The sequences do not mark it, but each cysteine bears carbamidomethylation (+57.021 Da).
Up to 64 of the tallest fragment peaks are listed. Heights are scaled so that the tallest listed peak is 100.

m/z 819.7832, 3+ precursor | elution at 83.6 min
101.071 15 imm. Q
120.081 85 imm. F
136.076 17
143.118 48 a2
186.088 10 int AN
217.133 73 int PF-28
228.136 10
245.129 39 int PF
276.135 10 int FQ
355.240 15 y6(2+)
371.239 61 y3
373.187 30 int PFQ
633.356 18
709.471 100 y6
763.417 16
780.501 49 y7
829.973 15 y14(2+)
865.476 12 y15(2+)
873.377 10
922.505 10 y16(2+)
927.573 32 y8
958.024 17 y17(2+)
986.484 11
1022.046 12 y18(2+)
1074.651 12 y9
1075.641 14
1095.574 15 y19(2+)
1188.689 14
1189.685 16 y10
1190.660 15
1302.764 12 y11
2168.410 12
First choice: GLPFQANAQDIIN(deam)FFAPLKPVR (0.75) or GLPFQANAQ(deam)DIINFFAPLKPVR (0.10)
Same sequence; the site is what is uncertain.
From protein: G-rich sequence factor 1 (Grsf1, Q8C5Q4)
Residues: 406-427
Organism: Mus musculus

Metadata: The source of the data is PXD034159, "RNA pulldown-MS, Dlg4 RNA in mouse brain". Species: Mus musculus. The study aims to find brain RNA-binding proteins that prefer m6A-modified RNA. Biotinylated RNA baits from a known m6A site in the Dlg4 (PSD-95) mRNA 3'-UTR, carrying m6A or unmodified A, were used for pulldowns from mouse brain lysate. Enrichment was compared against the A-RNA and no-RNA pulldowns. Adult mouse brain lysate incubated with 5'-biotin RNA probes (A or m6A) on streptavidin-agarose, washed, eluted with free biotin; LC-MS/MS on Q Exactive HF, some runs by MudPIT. Sample conditions: material: brain lysate; extract: RNA pulldown eluate (biotin elution). Digested with trypsin. The experiment used Q Exactive HF as its mass spectrometer.